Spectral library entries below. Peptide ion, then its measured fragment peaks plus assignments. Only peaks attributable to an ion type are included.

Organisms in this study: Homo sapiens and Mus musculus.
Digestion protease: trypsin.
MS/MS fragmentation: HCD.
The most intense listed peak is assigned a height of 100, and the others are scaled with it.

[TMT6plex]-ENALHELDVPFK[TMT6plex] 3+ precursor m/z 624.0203
110.07 37 H immonium
230.17 15 tag ion
239.11 2 internal-HE-CO
249.10 3 internal-HE-H2O
267.11 4 internal-HE
310.70 10 y3²⁺
376.27 36 y1
397.72 57 b5²⁺
462.24 54 b6²⁺
473.25 6 b2
495.22 10 internal-HELD
516.30 6 a3
518.78 12 b7²⁺
523.34 22 y2
544.29 27 b3
576.30 68 b8²⁺
620.40 100 y3
625.83 4 b9²⁺
629.38 10 a4
657.38 86 b4
719.46 16 y4
794.43 7 b5
834.49 12 y5
947.57 7 y6
1076.62 4 y7
1151.58 6 b8
How sure: 99%

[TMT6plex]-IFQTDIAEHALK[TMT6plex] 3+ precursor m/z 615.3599
110.07 56 H immonium
209.10 14 internal-HA
217.08 6 internal-TD
230.17 35 tag ion
249.10 6 internal-EH-H2O
267.11 10 internal-EH
315.26 9 a1
338.15 10 internal-AEH
343.25 20 b1
349.23 45 y4²⁺
376.28 60 y1
404.75 7 y5-H2O²⁺
489.36 90 y2
490.32 12 b2
505.81 6 y7²⁺
560.40 90 y3
618.38 19 b3
642.84 17 b9²⁺
678.36 10 b10²⁺
697.45 28 y4
719.43 8 b4
826.50 12 y5
834.46 100 b5
897.53 11 y6
947.54 24 b6
1018.57 29 b7
1147.62 45 b8
How sure: 99%

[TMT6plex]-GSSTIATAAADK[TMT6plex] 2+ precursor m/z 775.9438
230.17 100 tag ion
287.19 10 b1
346.23 7 a2
374.22 13 b2
376.28 87 y1
461.25 17 b3
491.30 16 y2
534.31 18 a4
544.29 7 b4-H2O
562.31 44 b4
633.37 17 y4
647.39 15 a5
657.38 6 b5-H2O
675.39 33 b5
704.41 16 y5
746.42 29 b6
766.93 8 precursor-H2O²⁺
805.46 20 y6
829.46 7 b7-H2O
847.47 18 b7
876.50 22 y7
918.51 18 b8
989.55 20 b9
1060.59 9 b10
1175.60 19 b11
How sure: 99%

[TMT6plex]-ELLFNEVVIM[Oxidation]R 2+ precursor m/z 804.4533
120.08 2 F immonium
175.12 8 y1
230.17 33 tag ion
331.22 6 a1
359.21 12 b1
444.30 3 a2
472.30 9 b2
569.38 4 y5-CH4SO
585.38 9 b3
732.45 6 b4
772.45 100 precursor-CH4SO²⁺
812.45 3 y7-CH4SO
846.49 4 b5
959.53 8 y8-CH4SO
975.53 16 b6
1072.61 6 y9-CH4SO
1074.60 12 b7
1173.66 5 b8
1185.70 8 y10-CH4SO
1286.74 4 b9
How sure: 99%

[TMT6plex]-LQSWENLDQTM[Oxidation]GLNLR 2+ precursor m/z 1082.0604
175.12 18 y1
230.17 100 tag ion
315.26 26 a1
343.25 46 b1
443.32 10 a2
471.31 44 b2
515.34 9 y4
744.42 11 b4
873.46 12 b5
884.49 27 y8-CH4SO
948.49 10 y8
987.50 22 b6
1215.61 18 b8
1216.61 26 b8 13C
How sure: 99%